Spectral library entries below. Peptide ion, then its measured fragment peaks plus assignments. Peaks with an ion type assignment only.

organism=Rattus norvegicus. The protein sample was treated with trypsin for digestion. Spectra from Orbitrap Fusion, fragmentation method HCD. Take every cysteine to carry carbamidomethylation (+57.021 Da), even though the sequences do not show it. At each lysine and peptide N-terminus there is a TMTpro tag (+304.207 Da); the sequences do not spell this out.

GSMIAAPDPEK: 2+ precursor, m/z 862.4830
199.11, int 10 "internal-PE-CO";
213.09, int 22 "internal-PD";
227.10, int 19 "internal-PE";
305.21, int 180 "tag ion";
362.24, int 97 "b1";
421.27, int 58 "a2";
431.26, int 31 "b2-H2O";
434.29, int 13 "y1-NH3";
439.18, int 11 "internal-PDPE";
449.27, int 267 "b2";
451.32, int 420 "y1";
552.31, int 155 "a3";
562.30, int 59 "b3-H2O";
562.35, int 11 "y2-H2O";
580.31, int 476 "b3";
580.36, int 49 "y2";
659.40, int 30 "y3-H2O";
665.40, int 137 "a4";
677.42, int 999 "y3";
693.39, int 428 "b4";
736.43, int 33 "a5";
746.42, int 13 "b5-H2O";
764.43, int 485 "b5";
792.44, int 26 "y4";
807.47, int 19 "a6";
835.47, int 244 "b6";
889.49, int 152 "y5";
960.53, int 42 "y6";
1031.57, int 29 "y7";
1047.54, int 108 "b8"
Confidence: 99%

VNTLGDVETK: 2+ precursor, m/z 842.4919
305.21, int 602 "tag ion";
376.29, int 441 "a1";
404.28, int 999 "b1";
451.32, int 495 "y1";
490.33, int 41 "a2";
518.33, int 512 "b2";
534.36, int 32 "y2-H2O";
552.37, int 553 "y2";
591.38, int 137 "a3";
601.36, int 136 "b3-H2O";
619.37, int 357 "b3";
663.40, int 50 "y3-H2O";
681.41, int 334 "y3";
704.46, int 146 "a4";
714.44, int 94 "b4-H2O";
732.46, int 216 "b4";
780.48, int 490 "y4";
789.48, int 138 "b5";
833.48, int 39 "precursor-H2O^2+";
887.48, int 40 "b6-NH3";
895.50, int 79 "y5";
904.51, int 695 "b6";
934.52, int 42 "y6-H2O";
952.53, int 262 "y6";
975.58, int 39 "a7";
1003.57, int 149 "b7";
1065.61, int 108 "y7";
1115.59, int 33 "b8-NH3";
1132.61, int 173 "b8";
1166.65, int 66 "y8";
1233.66, int 43 "b9";
1263.67, int 53 "y9-NH3";
1280.70, int 110 "y9"
Confidence: 99%

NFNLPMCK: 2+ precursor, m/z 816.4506
120.08, int 119 "imm(F)";
201.11, int 38 "internal-PM-CO";
211.14, int 32 "internal-LP";
229.10, int 45 "internal-PM";
262.12, int 50 "internal-FN";
305.21, int 304 "tag ion";
389.13, int 60 "internal-PMC";
391.26, int 121 "a1";
419.26, int 505 "b1";
451.32, int 401 "y1";
538.33, int 152 "a2";
566.33, int 229 "b2";
611.35, int 295 "y2";
652.37, int 171 "a3";
663.34, int 51 "b3-NH3";
680.37, int 999 "b3";
742.39, int 77 "y3";
765.46, int 342 "a4";
793.45, int 393 "b4";
839.44, int 934 "y4";
952.53, int 69 "y5";
1021.55, int 31 "b6";
1066.57, int 28 "y6";
1213.63, int 40 "y7"
Confidence: 99%

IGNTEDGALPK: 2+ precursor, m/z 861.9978
231.10, int 20 "internal-TE";
242.15, int 13 "internal-GAL";
305.21, int 310 "tag ion";
390.30, int 315 "a1";
418.30, int 424 "b1";
451.32, int 178 "y1";
475.32, int 58 "b2";
530.36, int 15 "y2-H2O";
548.37, int 999 "y2";
561.37, int 18 "a3";
589.36, int 127 "b3";
661.46, int 82 "y3";
662.41, int 19 "a4";
672.40, int 18 "b4-H2O";
690.41, int 56 "b4";
732.49, int 17 "y4";
789.51, int 200 "y5";
791.46, int 37 "a5";
819.45, int 111 "b5";
904.54, int 42 "y6";
916.47, int 20 "b6-H2O";
917.46, int 23 "b6-NH3";
934.48, int 233 "b6";
991.50, int 72 "b7";
1034.54, int 46 "a8";
1045.52, int 17 "b8-NH3";
1062.54, int 121 "b8";
1147.63, int 19 "a9";
1175.62, int 59 "b9";
1305.69, int 21 "y10"
Confidence: 99%

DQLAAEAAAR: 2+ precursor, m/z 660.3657
143.08, int 57 "internal-AA";
157.11, int 52 "y1-H2O";
158.09, int 231 "y1-NH3";
175.12, int 723 "y1";
201.09, int 184 "internal-AE";
214.12, int 25 "internal-AAA";
229.13, int 158 "y2-NH3";
242.15, int 23 "internal-QL";
246.16, int 82 "y2";
272.12, int 142 "internal-AAE";
300.17, int 78 "y3-NH3";
305.21, int 112 "tag ion";
313.19, int 39 "internal-QLA";
317.19, int 98 "y3";
343.16, int 57 "internal-AAEA";
371.20, int 78 "y4-NH3";
384.22, int 30 "internal-QLAA";
388.23, int 758 "y4";
420.24, int 517 "b1";
500.25, int 26 "y5-NH3";
517.27, int 70 "y5";
520.31, int 49 "a2";
548.30, int 370 "b2";
571.28, int 24 "y6-NH3";
588.31, int 100 "y6";
633.39, int 76 "a3";
651.36, int 24 "precursor-H2O^2+";
704.43, int 23 "a4";
732.42, int 344 "b4";
772.43, int 120 "y8";
803.46, int 196 "b5";
882.48, int 122 "y9-H2O";
883.46, int 244 "y9-NH3";
900.49, int 999 "y9";
932.50, int 172 "b6";
1003.54, int 97 "b7";
1074.58, int 40 "b8"
Confidence: 99%